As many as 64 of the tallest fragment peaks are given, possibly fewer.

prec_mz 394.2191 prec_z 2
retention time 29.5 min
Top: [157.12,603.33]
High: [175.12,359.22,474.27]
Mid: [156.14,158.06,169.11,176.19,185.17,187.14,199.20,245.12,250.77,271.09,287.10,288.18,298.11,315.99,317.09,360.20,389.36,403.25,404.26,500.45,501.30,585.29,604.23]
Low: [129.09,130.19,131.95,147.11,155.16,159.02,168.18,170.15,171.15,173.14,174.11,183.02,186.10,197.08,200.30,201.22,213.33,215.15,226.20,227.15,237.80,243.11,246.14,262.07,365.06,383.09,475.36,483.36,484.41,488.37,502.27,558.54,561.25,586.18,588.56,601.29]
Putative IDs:
  AIEDAIR (prob. 0.98)
Elemental formula: C33H58N10O12; Calculated monoisotopic mass: 786.4236 Da; Bond coverage: 5 of 6; Taxon: Mycolicibacterium smegmatis
Fragment annotation:
m/z 157.12: a2 or y1-H2O
m/z 175.12: y1
m/z 185.17: b2
m/z 271.09: y2-NH3
m/z 288.18: y2
m/z 359.22: y3
m/z 360.20: y3 isotope
m/z 474.27: y4
m/z 475.36: y4 isotope
m/z 585.29: y5-H2O or a6
m/z 603.33: y5
m/z 604.23: y5 isotope

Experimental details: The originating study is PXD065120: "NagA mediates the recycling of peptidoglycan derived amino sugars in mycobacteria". The specimen is from Mycolicibacterium smegmatis. Sample conditions: material: whole cells; medium: Middlebrook 7H9; time: mid-exponential phase (OD600 0.8); genotype: wild type. Proteins were cut into peptides with trypsin. Data acquired on Orbitrap Fusion. Fragment tolerance: 0.5 m/z.